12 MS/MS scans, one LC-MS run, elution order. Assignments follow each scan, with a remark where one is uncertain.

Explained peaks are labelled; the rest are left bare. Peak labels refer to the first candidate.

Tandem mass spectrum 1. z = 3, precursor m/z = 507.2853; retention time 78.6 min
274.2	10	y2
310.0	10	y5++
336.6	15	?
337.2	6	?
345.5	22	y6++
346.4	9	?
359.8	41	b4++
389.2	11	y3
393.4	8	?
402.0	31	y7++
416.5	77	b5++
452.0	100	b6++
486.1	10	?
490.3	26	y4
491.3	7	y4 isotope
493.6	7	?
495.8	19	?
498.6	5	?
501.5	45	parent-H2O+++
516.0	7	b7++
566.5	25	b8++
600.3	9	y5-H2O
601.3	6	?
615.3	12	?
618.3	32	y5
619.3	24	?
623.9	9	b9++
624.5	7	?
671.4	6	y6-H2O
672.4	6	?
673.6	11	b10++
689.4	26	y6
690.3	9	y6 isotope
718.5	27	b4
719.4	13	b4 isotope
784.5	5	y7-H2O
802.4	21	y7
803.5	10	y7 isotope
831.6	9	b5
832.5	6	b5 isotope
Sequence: [+229.1629]-W[+3.9949]QAVLAQTDVR - moderate
Precursor neutral mass: 1518.834 Da

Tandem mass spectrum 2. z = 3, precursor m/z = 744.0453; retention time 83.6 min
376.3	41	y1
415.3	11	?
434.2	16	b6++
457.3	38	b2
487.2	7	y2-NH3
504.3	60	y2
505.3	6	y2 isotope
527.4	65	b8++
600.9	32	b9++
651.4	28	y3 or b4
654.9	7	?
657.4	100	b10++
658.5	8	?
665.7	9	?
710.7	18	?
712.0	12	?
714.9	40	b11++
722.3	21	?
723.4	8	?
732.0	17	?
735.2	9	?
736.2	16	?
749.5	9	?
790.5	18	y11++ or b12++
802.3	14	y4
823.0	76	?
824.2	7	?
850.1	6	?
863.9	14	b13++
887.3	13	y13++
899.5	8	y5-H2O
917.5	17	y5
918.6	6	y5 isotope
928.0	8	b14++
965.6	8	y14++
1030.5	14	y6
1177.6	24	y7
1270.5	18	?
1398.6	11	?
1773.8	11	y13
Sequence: [+229.1629]-ARPPSEGEFIDC[+47.9847]FQK[+229.1629] - strong
Error: -0.0 ppm | Backbone bonds with an ion: 9 of 14 | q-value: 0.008 | Protein's organism: Homo sapiens | Precursor neutral mass: 2229.114 Da

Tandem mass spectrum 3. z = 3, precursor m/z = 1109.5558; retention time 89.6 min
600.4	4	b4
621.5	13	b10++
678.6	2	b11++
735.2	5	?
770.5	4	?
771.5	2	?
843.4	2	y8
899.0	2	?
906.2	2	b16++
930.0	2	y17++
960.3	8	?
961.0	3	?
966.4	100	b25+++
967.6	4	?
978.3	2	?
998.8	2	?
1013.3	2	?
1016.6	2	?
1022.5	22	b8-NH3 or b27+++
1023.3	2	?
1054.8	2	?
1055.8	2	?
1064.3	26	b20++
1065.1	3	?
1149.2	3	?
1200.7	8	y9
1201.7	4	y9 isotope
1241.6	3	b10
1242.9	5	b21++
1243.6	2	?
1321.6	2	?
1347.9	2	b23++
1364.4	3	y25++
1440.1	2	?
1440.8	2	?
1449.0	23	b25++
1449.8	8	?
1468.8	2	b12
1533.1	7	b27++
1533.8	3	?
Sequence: [+229.1629]-VVGDREN[-17.0265]GSDNLPSSAGSGDK[+229.1629]PLSDPAPF - very weak
Precursor neutral mass: 3325.646 Da

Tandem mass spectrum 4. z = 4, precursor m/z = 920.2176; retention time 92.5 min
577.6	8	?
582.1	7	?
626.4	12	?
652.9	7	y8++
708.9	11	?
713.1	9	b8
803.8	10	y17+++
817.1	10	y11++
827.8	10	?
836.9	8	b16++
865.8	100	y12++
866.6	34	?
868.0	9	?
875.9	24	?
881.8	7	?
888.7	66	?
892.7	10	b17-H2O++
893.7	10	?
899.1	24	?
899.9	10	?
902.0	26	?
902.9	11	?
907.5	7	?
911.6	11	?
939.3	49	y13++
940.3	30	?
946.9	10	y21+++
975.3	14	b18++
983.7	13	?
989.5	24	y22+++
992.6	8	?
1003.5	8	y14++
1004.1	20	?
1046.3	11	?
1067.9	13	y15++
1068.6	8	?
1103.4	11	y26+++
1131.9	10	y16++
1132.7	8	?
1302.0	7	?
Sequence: QGGQGDGIQVNSQFQQEFPSLQAAGDQEK[+229.1629]K[+229.1629] - very strong
Error: -2.0 ppm | Backbone bonds with an ion: 11 of 29 | Protein's organism: Homo sapiens | Precursor neutral mass: 3676.841 Da

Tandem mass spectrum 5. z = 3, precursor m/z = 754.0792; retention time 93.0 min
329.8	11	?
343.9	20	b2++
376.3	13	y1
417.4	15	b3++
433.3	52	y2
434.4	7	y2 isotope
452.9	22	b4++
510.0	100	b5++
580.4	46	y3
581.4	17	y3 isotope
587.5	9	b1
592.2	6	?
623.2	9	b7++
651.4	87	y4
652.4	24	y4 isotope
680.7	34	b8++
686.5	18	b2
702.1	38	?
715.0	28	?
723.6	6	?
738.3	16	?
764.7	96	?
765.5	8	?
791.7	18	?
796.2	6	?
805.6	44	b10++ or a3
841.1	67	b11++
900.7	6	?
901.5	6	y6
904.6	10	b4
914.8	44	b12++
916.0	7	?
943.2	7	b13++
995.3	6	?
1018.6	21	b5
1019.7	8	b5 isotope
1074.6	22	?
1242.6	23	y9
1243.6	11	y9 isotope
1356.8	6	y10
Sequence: [+229.1629]-K[+229.1629]VFANPEDC[+47.9847]VAFGK[+229.1629] - strong
Error: -0.9 ppm | Backbone bonds with an ion: 11 of 13 | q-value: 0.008 | Protein's organism: Homo sapiens | Precursor neutral mass: 2259.216 Da

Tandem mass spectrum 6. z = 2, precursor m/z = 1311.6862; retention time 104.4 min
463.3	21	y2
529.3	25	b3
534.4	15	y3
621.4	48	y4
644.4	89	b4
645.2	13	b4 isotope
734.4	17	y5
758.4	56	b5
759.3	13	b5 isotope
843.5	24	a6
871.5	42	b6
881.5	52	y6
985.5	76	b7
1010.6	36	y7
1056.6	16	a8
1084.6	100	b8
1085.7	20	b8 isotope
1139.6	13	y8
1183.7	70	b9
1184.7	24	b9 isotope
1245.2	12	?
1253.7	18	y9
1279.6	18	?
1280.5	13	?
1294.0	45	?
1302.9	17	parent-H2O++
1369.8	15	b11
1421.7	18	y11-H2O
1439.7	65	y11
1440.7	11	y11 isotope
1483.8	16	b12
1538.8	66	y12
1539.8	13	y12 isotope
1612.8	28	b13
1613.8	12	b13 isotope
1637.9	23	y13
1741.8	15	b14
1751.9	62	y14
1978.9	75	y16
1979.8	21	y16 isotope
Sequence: [+229.1629]-LGEDNINVVEGNEQ[+0.9840]FISASK[+229.1629] - very strong
Error: -0.4 ppm | Backbone bonds with an ion: 15 of 19 | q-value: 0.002 | Protein's organism: Bos taurus | Precursor neutral mass: 2621.358 Da

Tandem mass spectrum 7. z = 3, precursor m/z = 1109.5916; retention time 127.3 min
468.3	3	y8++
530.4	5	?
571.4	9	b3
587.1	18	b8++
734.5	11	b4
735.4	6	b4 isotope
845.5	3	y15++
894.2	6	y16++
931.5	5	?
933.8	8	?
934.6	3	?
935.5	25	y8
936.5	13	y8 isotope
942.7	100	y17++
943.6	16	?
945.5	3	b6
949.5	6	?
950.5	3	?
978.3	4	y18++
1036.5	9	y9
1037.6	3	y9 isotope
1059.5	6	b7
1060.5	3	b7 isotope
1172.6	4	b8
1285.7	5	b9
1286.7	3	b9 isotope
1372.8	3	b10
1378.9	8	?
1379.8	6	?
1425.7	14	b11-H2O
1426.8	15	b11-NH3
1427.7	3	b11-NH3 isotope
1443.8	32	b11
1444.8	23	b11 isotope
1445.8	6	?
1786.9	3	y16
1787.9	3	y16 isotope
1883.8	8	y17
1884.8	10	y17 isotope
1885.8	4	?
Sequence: [+229.1629]-LLDYPNNLLSAPPPDVTQLTPPSHDLNR - strong
Error: +0.6 ppm | Backbone bonds with an ion: 12 of 27 | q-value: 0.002 | Protein's organism: Homo sapiens | Precursor neutral mass: 3325.753 Da

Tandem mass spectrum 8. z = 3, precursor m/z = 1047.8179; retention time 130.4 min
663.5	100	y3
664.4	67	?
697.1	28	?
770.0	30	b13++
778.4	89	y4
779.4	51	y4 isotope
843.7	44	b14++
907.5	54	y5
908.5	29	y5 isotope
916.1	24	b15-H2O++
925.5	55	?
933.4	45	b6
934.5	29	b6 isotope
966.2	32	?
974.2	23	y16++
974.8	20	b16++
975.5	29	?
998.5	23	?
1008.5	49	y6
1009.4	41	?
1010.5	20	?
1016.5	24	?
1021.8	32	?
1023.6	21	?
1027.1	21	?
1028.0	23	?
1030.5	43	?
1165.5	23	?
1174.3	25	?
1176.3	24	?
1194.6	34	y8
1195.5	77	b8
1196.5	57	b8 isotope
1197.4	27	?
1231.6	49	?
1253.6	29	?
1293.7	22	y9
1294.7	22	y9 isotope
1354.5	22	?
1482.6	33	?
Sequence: [+229.1629]-GEDESWDFGTGAGFYVDATEDPW[+3.9949]K[+229.1629] - weak
Precursor neutral mass: 3140.432 Da

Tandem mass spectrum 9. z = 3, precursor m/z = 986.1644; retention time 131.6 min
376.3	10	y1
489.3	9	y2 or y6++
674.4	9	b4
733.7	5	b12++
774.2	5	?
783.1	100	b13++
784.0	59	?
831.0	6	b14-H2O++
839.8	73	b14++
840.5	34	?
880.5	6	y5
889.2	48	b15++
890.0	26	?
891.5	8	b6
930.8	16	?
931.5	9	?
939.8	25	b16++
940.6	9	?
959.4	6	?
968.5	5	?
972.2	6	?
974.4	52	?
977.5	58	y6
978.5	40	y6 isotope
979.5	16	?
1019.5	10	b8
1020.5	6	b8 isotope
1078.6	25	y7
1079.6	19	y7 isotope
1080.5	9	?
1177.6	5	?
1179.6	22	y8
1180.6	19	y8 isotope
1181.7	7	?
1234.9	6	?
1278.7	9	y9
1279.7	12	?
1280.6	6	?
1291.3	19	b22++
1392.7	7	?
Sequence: [+229.1629]-EMLAGC[+57.0215]GAGTC[+57.0215]Q[+0.9840]VIVTTPMEMLK[+229.1629] - very weak; else [+229.1629]-EMLAGC[+57.0215]GAGTC[+57.0215]QVIVTTPMEMLK[+229.1629] selected as M+1 - very weak
The 1 Da shift has two readings: isotope or deamidation.
Precursor neutral mass: 2955.471 Da

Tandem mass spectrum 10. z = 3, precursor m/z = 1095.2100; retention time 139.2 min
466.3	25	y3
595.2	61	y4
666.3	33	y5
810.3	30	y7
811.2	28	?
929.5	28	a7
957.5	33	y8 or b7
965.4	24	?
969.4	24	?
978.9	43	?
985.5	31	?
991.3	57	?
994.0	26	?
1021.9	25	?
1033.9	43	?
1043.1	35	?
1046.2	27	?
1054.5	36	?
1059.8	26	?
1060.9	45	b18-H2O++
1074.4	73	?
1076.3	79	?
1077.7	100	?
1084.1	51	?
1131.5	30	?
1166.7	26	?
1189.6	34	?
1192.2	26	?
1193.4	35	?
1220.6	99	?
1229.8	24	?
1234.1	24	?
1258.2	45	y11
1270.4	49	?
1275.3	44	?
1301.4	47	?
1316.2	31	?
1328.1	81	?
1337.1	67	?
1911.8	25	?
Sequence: [+229.1629]-NDLSQGIQPVQGLALC[+57.0215]TLSTM[+15.9949]GSAEMC[+57.0215]R selected as M+1 - very weak; else [+229.1629]-NDLSQGIQP[+15.9949]VQGLALC[+57.0215]TLSTMGSAEMC[+57.0215]R selected as M+1 - very weak; else [+229.1629]-N[+0.9840]DLSQGIQPVQGLALC[+57.0215]TLSTM[+15.9949]GSAEMC[+57.0215]R - very weak
Precursor neutral mass: 3282.608 Da (M+1 peak)

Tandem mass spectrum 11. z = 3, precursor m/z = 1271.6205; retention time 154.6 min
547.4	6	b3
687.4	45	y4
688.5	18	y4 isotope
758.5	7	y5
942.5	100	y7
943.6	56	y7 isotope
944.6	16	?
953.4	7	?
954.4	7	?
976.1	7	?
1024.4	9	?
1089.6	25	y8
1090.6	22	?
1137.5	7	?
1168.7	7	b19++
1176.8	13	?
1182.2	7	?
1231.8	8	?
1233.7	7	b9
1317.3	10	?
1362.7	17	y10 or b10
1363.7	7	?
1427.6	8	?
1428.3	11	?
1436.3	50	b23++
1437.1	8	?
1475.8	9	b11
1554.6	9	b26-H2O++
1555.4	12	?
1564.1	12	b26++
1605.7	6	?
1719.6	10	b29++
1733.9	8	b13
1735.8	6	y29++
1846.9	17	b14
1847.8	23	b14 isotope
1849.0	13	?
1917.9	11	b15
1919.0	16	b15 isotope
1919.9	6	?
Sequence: [+229.1629]-IGFPETTEEELEEIASEN[+0.9840]SDC[+57.0215]IFPSAPDVK[+229.1629] - weak; else [+229.1629]-IGFPETTEEELEEIASENSDC[+57.0215]IFPSAPDVK[+229.1629] selected as M+1 - very weak
The 1 Da shift has two readings: isotope or deamidation.
Precursor neutral mass: 3811.840 Da

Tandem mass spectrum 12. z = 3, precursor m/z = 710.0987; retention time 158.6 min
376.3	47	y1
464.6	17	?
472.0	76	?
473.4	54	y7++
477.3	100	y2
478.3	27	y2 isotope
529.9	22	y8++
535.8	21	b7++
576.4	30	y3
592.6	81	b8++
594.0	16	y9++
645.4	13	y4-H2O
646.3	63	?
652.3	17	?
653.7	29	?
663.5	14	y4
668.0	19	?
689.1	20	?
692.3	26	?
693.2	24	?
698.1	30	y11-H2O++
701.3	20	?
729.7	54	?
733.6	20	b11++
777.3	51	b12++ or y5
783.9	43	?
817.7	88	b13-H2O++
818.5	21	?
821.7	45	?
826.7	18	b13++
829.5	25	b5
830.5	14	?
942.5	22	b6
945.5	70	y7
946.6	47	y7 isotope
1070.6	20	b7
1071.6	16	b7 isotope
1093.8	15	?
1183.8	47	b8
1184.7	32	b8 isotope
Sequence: [+229.1629]-LLEMLIQLPANSVTK[+229.1629] - very strong
Error: -0.0 ppm | Backbone bonds with an ion: 8 of 14 | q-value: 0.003 | Protein's organism: Homo sapiens | Precursor neutral mass: 2127.274 Da

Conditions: This sample is of Homo sapiens origin. The sample: fraction: 17. Proteolytic enzyme: trypsin. Run on Orbitrap Fusion Lumos, fragmented with CID. Fragment masses are of low resolution, good to about 0.5 m/z.